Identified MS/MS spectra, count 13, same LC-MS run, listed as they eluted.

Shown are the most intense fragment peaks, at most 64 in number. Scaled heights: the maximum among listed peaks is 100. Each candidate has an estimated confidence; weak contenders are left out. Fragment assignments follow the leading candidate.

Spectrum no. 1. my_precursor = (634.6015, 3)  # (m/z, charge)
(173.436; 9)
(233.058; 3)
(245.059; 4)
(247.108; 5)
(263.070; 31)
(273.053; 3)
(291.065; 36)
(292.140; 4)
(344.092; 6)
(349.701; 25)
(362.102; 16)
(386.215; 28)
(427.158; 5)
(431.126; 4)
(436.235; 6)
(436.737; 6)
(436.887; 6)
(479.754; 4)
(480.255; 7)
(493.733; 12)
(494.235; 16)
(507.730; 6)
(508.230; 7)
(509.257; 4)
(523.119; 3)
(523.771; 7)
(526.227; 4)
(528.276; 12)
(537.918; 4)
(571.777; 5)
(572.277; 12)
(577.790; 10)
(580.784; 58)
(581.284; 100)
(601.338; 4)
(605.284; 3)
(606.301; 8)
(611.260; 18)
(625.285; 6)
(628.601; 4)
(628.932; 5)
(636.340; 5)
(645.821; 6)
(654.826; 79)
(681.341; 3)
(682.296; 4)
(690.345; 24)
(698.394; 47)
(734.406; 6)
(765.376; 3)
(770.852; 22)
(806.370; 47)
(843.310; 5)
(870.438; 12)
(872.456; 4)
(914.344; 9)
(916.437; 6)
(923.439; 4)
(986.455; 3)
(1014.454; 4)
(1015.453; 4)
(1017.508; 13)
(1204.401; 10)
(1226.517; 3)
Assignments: 654.83 y13 2+, 806.37 y16 2+, 698.39 y7, 291.07 b2, 263.07 a2, 386.22 y4, 349.70 y7 2+, 690.35 y14 2+, 770.85 y15 2+, 611.26 internal-PGHFGD, 362.10 b3, 1017.51 y10, 870.44 y9, 577.79 y11 2+, 1204.40 b11, 606.30 y12 2+, 645.82 y13-H2O 2+, 344.09 b3-H2O, 628.93 p-NH3 3+, 628.60 p-H2O 3+, 537.92 y16 3+, 509.26 y10 2+, 292.14 internal-PGH, 601.34 y6, 273.05 b2-H2O, 523.12 b4, 233.06 internal-AC[+58.0055]
Peptide: C[+58.0055]EAC[+58.0055]APGHFGDPSKPGGR, 0.90
Neutral mass: 1900.783 Da

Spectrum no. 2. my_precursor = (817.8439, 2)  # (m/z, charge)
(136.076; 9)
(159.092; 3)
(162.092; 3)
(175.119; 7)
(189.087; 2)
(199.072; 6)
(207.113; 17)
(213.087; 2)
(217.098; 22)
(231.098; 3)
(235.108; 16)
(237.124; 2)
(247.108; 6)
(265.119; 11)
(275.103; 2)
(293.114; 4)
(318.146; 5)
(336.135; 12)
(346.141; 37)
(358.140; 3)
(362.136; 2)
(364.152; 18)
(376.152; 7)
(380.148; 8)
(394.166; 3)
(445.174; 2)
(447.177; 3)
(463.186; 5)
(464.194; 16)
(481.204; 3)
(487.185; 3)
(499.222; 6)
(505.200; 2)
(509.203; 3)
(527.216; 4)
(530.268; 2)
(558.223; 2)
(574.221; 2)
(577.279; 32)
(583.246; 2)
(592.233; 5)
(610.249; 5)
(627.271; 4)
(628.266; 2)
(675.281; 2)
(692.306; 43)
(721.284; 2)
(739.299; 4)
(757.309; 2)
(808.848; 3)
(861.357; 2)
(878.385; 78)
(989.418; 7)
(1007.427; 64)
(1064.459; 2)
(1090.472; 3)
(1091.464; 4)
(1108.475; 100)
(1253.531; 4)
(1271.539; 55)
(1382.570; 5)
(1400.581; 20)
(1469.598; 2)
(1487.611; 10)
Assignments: 1108.48 y8, 878.39 y6, 1007.43 y7, 1271.54 y9, 692.31 y5, 346.14 b3-H2O, 577.28 y4, 217.10 b2-H2O, 1400.58 y10, 364.15 b3, 207.11 a2, 235.11 b2, 464.19 y3, 336.14 y2, 265.12 internal-YT, 1487.61 y11, 136.08 Imm-Y, 380.15 internal-SEY, 989.42 y7-H2O, 376.15 internal-EYT-H2O, 175.12 y1, 499.22 a4, 247.11 internal-YT-H2O, 1382.57 y10-H2O, 610.25 b5-H2O, 1253.53 y9-H2O, 627.27 y9-H2O 2+, 293.11 internal-EY, 739.30 b6-H2O, 527.22 b4, 1091.46 y8-H2O isotope, 1090.47 y8-H2O, 394.17 internal-EYT, 231.10 internal-TE, 509.20 b4-H2O, 159.09 Imm-W, 808.85 p-H2O 2+, 757.31 b6, 1469.60 y11-H2O, 861.36 y6-NH3, 275.10 internal-EY-H2O, 628.27 b5, 675.28 y5-NH3, 237.12 internal-YT-CO, 362.14 internal-SEY-H2O, 213.09 internal-TE-H2O
Peptide: FSEYTEWDLQC[+58.0055]R, 0.90
Neutral mass: 1633.673 Da

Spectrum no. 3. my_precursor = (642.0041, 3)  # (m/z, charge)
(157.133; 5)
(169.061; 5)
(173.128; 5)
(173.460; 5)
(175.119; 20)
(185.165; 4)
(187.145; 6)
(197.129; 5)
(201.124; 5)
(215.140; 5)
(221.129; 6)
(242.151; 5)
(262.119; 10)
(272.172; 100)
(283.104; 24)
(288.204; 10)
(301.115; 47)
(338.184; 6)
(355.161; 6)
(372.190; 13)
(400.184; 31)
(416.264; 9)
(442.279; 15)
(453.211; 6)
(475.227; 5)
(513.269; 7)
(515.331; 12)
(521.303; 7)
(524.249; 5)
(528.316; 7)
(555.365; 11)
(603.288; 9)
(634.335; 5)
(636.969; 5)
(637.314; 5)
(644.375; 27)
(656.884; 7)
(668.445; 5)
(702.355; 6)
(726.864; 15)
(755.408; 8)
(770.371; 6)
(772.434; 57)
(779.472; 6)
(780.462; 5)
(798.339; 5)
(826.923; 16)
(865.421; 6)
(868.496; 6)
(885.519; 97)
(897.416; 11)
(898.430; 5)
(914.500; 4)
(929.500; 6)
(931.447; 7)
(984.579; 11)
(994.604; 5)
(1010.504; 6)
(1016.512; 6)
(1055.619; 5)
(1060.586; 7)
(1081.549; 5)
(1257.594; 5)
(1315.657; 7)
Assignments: 272.17 y2, 175.12 y1, 826.92 b15 2+, 897.42 b8, 1010.50 b9, 338.18 b3, 453.21 b4, 173.13 a2, 524.25 b5, 1081.55 b10, 201.12 b2, 898.43 b8 isotope, 798.34 b7, 914.50 y8
Peptide: SLHDALC[+58.0055]VLAQTVKDPR, 0.90
Neutral mass: 1922.990 Da

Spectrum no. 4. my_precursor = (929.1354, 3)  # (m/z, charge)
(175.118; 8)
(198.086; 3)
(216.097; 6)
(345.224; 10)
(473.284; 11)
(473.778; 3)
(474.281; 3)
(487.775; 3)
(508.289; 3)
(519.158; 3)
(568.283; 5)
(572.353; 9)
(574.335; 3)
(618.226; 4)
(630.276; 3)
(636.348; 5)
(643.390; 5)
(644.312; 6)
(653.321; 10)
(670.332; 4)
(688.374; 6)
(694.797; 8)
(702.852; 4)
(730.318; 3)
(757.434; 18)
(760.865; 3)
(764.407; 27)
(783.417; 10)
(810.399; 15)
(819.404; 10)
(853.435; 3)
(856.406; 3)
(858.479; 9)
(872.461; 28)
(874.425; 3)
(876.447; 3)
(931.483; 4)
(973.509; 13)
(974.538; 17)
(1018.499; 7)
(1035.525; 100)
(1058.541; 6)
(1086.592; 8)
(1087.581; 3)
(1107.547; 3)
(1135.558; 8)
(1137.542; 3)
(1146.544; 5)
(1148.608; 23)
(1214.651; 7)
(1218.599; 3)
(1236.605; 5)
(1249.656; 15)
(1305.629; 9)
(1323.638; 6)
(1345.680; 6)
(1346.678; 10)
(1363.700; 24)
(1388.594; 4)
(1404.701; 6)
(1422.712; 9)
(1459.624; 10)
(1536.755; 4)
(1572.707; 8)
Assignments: 1035.53 y9, 872.46 y8, 764.41 b7, 1363.70 y12, 1148.61 y10, 757.43 y7, 974.54 b9, 810.40 b15-H2O 2+, 1249.66 y11, 473.28 y4, 345.22 y3, 1346.68 y12-NH3, 653.32 b12-H2O 2+, 819.40 b15 2+, 1305.63 b12-H2O, 572.35 y5, 1422.71 b13, 1135.56 b10, 175.12 y1, 1018.50 y9-NH3, 1404.70 b13-H2O, 1323.64 b12, 1345.68 y12-H2O, 216.10 internal-NT, 643.39 y6, 636.35 b6, 568.28 b10 2+, 1236.61 b11, 702.85 b13-H2O 2+, 1536.76 b14, 508.29 b5, 474.28 y4 isotope, 1218.60 b11-H2O, 198.09 internal-NT-H2O, 487.78 b9 2+
Peptide: VTGLHQQPLC[+58.0055]TSVNTIYDNAVQGLR, 0.90
Neutral mass: 2784.384 Da

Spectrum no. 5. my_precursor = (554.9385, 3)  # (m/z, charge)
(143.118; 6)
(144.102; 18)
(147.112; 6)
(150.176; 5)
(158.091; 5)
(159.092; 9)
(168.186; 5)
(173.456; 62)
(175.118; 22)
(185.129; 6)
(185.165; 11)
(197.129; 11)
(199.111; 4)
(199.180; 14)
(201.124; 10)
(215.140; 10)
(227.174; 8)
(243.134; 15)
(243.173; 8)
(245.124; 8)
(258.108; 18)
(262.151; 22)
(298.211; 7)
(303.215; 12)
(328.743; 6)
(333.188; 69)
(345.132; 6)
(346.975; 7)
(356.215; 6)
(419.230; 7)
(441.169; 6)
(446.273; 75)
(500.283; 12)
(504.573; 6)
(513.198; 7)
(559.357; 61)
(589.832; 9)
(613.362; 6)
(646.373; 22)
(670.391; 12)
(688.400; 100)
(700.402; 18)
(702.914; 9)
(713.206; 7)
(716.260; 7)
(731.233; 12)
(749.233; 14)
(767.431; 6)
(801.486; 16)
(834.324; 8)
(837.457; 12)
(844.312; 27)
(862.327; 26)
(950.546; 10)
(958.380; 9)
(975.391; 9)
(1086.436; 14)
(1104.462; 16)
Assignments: 688.40 y6, 446.27 y4, 333.19 y3, 559.36 y5, 844.31 b9-H2O, 862.33 b9, 175.12 y1, 262.15 y2, 801.49 y7, 1104.46 b11, 243.13 internal-IE, 749.23 b8, 1086.44 b11-H2O, 199.18 internal-LI-CO, 670.39 y6-H2O, 731.23 b8-H2O, 215.14 internal-IE-CO, 834.32 a9, 227.17 internal-LI, 245.12 y2-NH3, 298.21 internal-ILA, 513.20 b6-H2O, 356.22 internal-LIE, 185.13 internal-LA, 158.09 a3
Peptide: GAGTDEGC[+58.0055]LIEILASR, 0.90
Neutral mass: 1661.794 Da

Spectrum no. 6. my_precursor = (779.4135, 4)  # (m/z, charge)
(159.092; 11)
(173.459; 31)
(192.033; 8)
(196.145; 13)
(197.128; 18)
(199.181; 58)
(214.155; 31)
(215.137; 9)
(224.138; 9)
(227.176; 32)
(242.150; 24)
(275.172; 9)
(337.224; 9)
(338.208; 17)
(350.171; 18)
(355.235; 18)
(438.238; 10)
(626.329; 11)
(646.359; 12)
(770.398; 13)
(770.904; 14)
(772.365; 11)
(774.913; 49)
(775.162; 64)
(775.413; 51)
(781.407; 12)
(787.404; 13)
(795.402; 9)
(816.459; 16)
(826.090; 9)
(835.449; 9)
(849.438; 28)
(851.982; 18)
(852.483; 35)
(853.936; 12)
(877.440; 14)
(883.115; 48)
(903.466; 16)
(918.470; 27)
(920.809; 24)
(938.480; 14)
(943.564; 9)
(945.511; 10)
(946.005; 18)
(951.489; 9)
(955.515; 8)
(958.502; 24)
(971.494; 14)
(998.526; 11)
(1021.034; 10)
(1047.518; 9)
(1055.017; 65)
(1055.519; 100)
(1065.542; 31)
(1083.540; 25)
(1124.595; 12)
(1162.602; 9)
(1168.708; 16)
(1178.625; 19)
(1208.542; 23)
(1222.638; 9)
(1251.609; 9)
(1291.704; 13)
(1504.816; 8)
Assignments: 775.16 p-NH3 4+, 199.18 internal-LL-CO, 775.41 p-NH3 4+ isotope, 774.91 p-H2O 4+, 883.12 y23 3+, 227.18 internal-LL, 214.16 a2, 1065.54 y8, 849.44 y22 3+, 918.47 y7, 920.81 y24 3+, 958.50 y25 3+, 242.15 b2, 1178.63 y9, 197.13 internal-LT-H2O, 355.24 b3, 338.21 b3-NH3, 903.47 b17-H2O 2+, 938.48 y16 2+, 1291.70 y10, 787.40 y20 3+, 646.36 y10 2+, 781.41 y6, 853.94 b16-H2O 2+, 438.24 y3, 224.14 b2-H2O, 275.17 y2, 1222.64 b11-NH3, 1047.52 y8-H2O, 337.22 b3-H2O, 215.14 internal-LT, 1504.82 y13
Peptide: QLLLTADDRVNPC[+58.0055]IGGVILFHETLYQK, 0.90
Neutral mass: 3113.625 Da

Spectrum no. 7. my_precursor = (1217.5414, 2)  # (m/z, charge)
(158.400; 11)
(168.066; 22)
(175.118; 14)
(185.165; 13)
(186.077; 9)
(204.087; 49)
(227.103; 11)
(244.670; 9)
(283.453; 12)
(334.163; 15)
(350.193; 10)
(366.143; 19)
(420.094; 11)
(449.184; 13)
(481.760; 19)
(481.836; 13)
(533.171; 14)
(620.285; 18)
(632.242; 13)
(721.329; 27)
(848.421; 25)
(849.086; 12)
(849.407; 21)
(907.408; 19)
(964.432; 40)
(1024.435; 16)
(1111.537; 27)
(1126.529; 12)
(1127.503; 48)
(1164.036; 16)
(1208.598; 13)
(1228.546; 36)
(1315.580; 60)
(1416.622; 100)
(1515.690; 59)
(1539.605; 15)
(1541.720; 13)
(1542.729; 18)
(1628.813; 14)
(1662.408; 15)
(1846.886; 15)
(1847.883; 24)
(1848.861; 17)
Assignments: 1416.62 y12, 1315.58 y11, 1515.69 y13, 1127.50 y9, 964.43 y8, 1228.55 y10, 721.33 y6, 907.41 y7, 620.29 y5, 1024.44 y17 2+, 175.12 y1, 533.17 internal-PC[+58.0055]C[+58.0055]I, 185.17 a2, 632.24 internal-PC[+58.0055]C[+58.0055]IV, 420.09 internal-PC[+58.0055]C[+58.0055]
Peptide: LVSSPC[+58.0055]C[+58.0055]IVTSTYGWTANMER, 0.90
Neutral mass: 2433.068 Da

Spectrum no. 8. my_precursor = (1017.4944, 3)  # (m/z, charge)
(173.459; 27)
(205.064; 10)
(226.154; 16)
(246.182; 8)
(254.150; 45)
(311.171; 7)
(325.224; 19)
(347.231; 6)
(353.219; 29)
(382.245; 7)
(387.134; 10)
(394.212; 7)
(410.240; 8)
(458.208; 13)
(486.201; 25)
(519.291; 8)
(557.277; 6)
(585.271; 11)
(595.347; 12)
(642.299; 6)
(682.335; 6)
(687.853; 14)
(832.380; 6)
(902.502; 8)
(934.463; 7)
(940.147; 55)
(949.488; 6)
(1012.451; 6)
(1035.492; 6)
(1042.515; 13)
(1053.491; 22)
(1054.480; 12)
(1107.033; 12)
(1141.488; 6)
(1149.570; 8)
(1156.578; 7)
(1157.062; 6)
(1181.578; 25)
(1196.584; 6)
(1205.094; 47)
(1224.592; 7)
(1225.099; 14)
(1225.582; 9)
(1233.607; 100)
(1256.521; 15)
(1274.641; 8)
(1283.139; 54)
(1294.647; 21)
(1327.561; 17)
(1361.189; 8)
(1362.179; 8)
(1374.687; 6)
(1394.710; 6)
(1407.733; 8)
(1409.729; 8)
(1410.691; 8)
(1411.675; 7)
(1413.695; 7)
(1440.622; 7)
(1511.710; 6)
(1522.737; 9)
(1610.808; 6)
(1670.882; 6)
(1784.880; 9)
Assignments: 1233.61 y22 2+, 940.15 y26 3+, 1283.14 y23 2+, 1205.09 y21 2+, 254.15 internal-PGV, 353.22 internal-PGVV, 486.20 b5, 1181.58 y10, 1053.49 y9, 1294.65 y11, 1225.10 y22-NH3 2+, 1042.52 y18 2+, 458.21 a5, 595.35 y5, 1054.48 y9 isotope, 1107.03 y19 2+, 585.27 b6, 205.06 a2, 387.13 b4, 1225.58 y22-NH3 2+ isotope, 1784.88 y15, 410.24 internal-PGVVG, 1274.64 y23-NH3 2+, 1361.19 y25 2+, 1407.73 y12, 246.18 y2, 1409.73 y26 2+, 1224.59 y22-H2O 2+, 1156.58 y20 2+, 347.23 y3, 557.28 a6, 949.49 y16 2+, 1035.49 y9-H2O, 1157.06 y20 2+ isotope, 1196.58 y21-NH3 2+, 642.30 b7
Peptide: C[+58.0055]APGVVGPVEADIDFDIIKNDNDTFTVK, 0.90
Neutral mass: 3049.461 Da

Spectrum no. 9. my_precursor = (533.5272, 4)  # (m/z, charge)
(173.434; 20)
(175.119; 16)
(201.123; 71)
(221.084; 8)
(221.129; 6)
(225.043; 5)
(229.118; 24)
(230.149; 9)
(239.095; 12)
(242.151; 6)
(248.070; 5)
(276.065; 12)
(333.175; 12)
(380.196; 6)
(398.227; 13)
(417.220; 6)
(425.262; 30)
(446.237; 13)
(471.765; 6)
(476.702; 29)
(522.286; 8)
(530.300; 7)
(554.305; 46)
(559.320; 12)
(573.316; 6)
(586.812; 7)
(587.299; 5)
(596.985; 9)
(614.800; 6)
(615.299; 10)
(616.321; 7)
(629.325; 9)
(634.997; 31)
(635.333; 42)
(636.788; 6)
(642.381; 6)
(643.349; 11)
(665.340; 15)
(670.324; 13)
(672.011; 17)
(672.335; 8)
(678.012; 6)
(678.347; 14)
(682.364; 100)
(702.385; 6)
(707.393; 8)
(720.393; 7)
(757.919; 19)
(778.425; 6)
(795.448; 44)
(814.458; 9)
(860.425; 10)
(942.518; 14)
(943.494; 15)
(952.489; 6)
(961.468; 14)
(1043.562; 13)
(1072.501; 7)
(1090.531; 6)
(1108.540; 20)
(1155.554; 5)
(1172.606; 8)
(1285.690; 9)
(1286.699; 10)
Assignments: 682.36 y5, 201.12 a2, 554.31 y4, 795.45 y6, 635.33 y16 3+ isotope, 635.00 y16 3+, 425.26 y3, 229.12 b2, 757.92 y12 2+, 175.12 y1, 665.34 y5-NH3, 678.35 y17 3+ isotope, 942.52 y7, 398.23 y6 2+, 1043.56 y8, 276.07 internal-GGC[+58.0055], 333.18 y5-NH3 2+, 643.35 y10 2+, 615.30 b16 3+, 1286.70 y10 isotope, 1285.69 y10, 814.46 y13 2+, 230.15 internal-TK, 596.99 y14 3+, 707.39 y11 2+, 522.29 y8 2+, 1172.61 y9, 586.81 y9 2+, 778.43 y6-NH3, 678.01 y17 3+, 380.20 internal-EHL, 242.15 internal-IQ, 471.77 y7 2+
Peptide: VEGGC[+58.0055]ITKLETFIQEHLR, 0.90
Neutral mass: 2130.080 Da

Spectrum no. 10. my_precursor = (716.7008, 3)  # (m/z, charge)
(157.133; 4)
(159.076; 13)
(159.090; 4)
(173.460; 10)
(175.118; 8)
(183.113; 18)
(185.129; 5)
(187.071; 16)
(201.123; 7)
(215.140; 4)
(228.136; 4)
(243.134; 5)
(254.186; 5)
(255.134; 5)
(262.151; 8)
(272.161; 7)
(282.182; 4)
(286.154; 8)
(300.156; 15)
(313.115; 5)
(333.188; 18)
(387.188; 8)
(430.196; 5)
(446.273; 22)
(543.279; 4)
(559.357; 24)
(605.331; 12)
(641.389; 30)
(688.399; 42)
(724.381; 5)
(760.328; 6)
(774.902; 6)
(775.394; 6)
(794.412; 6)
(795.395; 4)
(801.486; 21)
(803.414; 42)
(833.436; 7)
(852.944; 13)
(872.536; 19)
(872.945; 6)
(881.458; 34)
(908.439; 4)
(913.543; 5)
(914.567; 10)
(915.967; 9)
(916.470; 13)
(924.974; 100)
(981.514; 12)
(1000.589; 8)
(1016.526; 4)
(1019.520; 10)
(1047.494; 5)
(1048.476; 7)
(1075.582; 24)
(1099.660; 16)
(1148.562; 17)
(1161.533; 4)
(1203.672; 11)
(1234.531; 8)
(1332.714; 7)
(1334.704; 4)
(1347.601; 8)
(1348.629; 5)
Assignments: 924.97 y17 2+, 688.40 y6, 803.41 y14 2+, 881.46 y16 2+, 559.36 y5, 1075.58 y9, 446.27 y4, 801.49 y7, 183.11 internal-IS-H2O, 333.19 y3, 187.07 b2, 300.16 b3, 916.47 y17-NH3 2+, 159.08 a2, 852.94 y15 2+, 981.51 y18 2+, 1203.67 y10, 914.57 y8, 915.97 y17-H2O 2+, 1347.60 b13, 387.19 b4, 262.15 y2, 1234.53 b12, 175.12 y1, 272.16 a3, 201.12 internal-IS, 1332.71 y11, 775.39 y13 2+ isotope, 794.41 y14-H2O 2+, 774.90 y13 2+, 872.95 y16-NH3 2+, 185.13 internal-AI, 724.38 y12 2+, 243.13 internal-IE, 543.28 b6, 215.14 internal-IE-CO, 157.13 internal-AI-CO
Peptide: DAISGVGTDEKC[+58.0055]LIEILASR, 0.90
Neutral mass: 2147.081 Da
Probably mixed in: VWEWDIPVDFK (2+), giving 286.15 b2, 605.33 y5, 833.44 y7, 1019.52 y8, 1148.56 y9

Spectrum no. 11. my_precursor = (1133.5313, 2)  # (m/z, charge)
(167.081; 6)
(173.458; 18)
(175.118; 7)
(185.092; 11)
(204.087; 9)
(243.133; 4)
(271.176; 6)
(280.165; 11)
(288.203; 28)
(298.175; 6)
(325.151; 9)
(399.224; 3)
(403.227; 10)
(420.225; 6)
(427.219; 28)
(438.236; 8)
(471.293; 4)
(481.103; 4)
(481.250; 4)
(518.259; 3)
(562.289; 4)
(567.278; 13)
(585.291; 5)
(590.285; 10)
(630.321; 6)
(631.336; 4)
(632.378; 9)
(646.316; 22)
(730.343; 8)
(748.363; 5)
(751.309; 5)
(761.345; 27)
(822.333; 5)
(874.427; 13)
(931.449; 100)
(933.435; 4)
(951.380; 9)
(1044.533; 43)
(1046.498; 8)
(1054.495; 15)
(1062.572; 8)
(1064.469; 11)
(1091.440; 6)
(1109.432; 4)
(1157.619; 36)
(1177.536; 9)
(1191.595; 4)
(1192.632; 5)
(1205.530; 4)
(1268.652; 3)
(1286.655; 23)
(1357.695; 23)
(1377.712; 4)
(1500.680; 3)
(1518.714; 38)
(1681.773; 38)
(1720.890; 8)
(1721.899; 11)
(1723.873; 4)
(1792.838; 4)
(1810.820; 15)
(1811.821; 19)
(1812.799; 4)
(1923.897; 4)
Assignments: 931.45 y8, 1044.53 y9, 1518.71 y13, 1681.77 y14, 1157.62 y10, 427.22 internal-PSLE, 288.20 y2, 761.35 y6, 1357.70 y12, 1286.66 y11, 646.32 y5, 1811.82 y15 isotope, 1054.50 y18 2+, 1810.82 y15, 567.28 b6-H2O, 874.43 y7, 280.17 internal-PSL-H2O, 185.09 internal-PS, 590.29 internal-PSLEY, 403.23 y3, 325.15 b4-H2O, 730.34 b7-H2O, 438.24 b5-H2O, 175.12 y1, 298.18 internal-PSL, 167.08 internal-PS-H2O, 271.18 y2-NH3, 1091.44 b10-H2O, 585.29 b6, 1109.43 b10, 1812.80 y15 2nd isotope, 1923.90 y16, 243.13 internal-LE, 399.22 internal-LGLD, 518.26 y4, 1268.65 y11-H2O
Peptide: SAPSLEYC[+58.0055]AELLGLDQDDLR, 0.90
Neutral mass: 2265.048 Da

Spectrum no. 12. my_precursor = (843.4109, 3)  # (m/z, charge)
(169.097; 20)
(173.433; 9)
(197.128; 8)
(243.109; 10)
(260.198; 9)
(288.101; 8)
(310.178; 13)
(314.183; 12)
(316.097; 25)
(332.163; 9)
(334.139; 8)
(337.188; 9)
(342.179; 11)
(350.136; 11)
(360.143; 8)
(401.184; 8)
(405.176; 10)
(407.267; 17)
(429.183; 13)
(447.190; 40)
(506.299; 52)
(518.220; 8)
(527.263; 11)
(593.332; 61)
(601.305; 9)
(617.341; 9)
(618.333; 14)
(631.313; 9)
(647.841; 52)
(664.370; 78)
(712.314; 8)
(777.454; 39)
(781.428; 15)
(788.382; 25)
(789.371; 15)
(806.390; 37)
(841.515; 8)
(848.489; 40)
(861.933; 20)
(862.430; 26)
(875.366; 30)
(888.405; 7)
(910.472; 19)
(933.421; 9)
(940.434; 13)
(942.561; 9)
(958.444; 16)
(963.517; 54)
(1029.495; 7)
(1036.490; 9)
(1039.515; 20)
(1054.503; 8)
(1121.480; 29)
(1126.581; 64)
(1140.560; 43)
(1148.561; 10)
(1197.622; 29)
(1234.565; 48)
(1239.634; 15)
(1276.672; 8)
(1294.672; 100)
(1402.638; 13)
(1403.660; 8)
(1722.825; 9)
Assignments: 1294.67 y12, 664.37 y6, 1126.58 y10, 593.33 y5, 963.52 y9, 647.84 y12 2+, 1234.57 b12, 848.49 y8, 447.19 internal-PAYD, 777.45 y7, 806.39 b8, 1197.62 y11, 1121.48 b11, 862.43 y16 2+ isotope, 316.10 internal-PGC[+58.0055], 788.38 b8-H2O, 169.10 internal-PA, 861.93 y16 2+, 407.27 y3, 618.33 b6, 429.18 internal-PGC[+58.0055]L, 314.18 a4, 350.14 internal-AYD, 342.18 b4, 405.18 internal-AGEF, 243.11 b3, 260.20 y2, 332.16 internal-PAY, 601.31 b6-NH3, 631.31 internal-PAYDAL, 518.22 internal-PAYDA, 334.14 internal-GEF, 1276.67 y12-H2O
Peptide: GQGVYLGMPGC[+58.0055]LPAYDALAGEFIK, 0.90
Neutral mass: 2527.211 Da

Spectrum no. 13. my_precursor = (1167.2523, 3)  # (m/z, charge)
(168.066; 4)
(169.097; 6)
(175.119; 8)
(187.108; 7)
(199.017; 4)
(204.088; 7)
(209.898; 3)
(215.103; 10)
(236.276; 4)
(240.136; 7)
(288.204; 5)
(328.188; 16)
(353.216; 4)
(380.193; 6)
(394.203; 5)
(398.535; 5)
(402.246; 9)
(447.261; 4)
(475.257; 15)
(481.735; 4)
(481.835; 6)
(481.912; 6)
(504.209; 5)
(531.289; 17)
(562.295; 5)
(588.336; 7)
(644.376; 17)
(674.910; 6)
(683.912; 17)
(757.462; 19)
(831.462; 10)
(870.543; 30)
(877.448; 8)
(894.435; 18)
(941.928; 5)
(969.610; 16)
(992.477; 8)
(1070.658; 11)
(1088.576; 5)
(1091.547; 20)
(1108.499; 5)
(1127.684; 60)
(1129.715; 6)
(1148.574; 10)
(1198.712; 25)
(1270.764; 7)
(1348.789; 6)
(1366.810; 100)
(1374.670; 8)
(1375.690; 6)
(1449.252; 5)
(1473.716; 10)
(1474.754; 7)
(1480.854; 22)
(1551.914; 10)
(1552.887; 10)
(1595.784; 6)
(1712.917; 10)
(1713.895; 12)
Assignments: 1366.81 y13, 1127.68 y10, 870.54 y7, 1198.71 y11, 1480.85 y14, 1091.55 b9, 757.46 y6, 894.44 b16 2+, 644.38 y5, 531.29 y4, 683.91 y13 2+, 969.61 y8, 328.19 b3, 475.26 b4, 1713.90 y16 isotope, 1070.66 y9, 1148.57 b10, 215.10 b2, 1712.92 y16, 831.46 b7, 402.25 y3, 1374.67 b12, 992.48 b8, 175.12 y1, 187.11 a2, 588.34 b5, 240.14 internal-PAA, 674.91 y13-H2O 2+, 1375.69 b12 isotope, 1348.79 y13-H2O, 169.10 internal-PA, 504.21 internal-KDC[+58.0055]V, 288.20 y2, 447.26 a4
Peptide: DVLFLKDC[+58.0055]VGPEVENAC[+58.0055]ANPAAGTVILLENLR, 0.90
Neutral mass: 3498.735 Da

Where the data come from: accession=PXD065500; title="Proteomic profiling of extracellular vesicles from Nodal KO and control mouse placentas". The sample under study is from Mus musculus. Recorded for this sample: material: placental extracellular vesicles; time: embryonic day 10.5; extract: size exclusion chromatography EVs, gel band. Digestion protease: trypsin. Instrument for these spectra: Orbitrap Fusion.